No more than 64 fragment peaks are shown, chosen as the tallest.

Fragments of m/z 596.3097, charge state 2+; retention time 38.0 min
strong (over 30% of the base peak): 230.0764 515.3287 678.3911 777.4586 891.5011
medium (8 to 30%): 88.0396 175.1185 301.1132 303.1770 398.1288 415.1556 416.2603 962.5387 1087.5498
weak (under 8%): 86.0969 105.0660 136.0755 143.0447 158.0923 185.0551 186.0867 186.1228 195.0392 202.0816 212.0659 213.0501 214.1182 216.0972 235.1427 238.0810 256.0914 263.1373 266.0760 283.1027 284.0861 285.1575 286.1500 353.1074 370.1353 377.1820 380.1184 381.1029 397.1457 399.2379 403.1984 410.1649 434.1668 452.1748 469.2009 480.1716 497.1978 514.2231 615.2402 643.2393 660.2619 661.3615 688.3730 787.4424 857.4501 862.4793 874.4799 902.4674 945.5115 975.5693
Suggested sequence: DNANVYVIQR
Estimated probability: 0.99
Calculated mass: 1190.6044 Da; Mass error: +0.4 ppm; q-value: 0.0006; Neutral mass: 1190.605 Da; Residues whose order the peaks leave open: D1-N2
Peak labels: 86.0969 is imm(L/I) | 88.0396 is a1 | 136.0755 is imm(Y) | 158.0923 is y1-NH3 | 175.1185 is y1 | 186.0867 is int. NA | 186.1228 is int. NV-CO | 202.0816 is a2 | 212.0659 is b2-H2O | 213.0501 is b2-NH3 | 214.1182 is int. NV | 230.0764 is b2 | 235.1427 is int. VY-CO | 263.1373 is int. VY | 283.1027 is b3-H2O | 284.0861 is b3-NH3 | 285.1575 is int. ANV | 286.1500 is y2-NH3 | 301.1132 is b3 | 303.1770 is y2 | 377.1820 is int. NVY | 397.1457 is b4-H2O | 398.1288 is b4-NH3 | 399.2379 is y3-NH3 | 415.1556 is b4 | 416.2603 is y3 | 497.1978 is b5-NH3 | 514.2231 is b5 | 515.3287 is y4 | 660.2619 is b6-NH3 | 661.3615 is y5-NH3 | 678.3911 is y5 | 777.4586 is y6 | 874.4799 is y7-NH3 | 891.5011 is y7 | 945.5115 is y8-NH3 | 962.5387 is y8

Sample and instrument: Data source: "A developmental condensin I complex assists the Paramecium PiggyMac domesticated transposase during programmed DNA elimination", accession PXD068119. The sample material stems from Paramecium tetraurelia. Digest: trypsin. MS instrument: timsTOF Pro 2.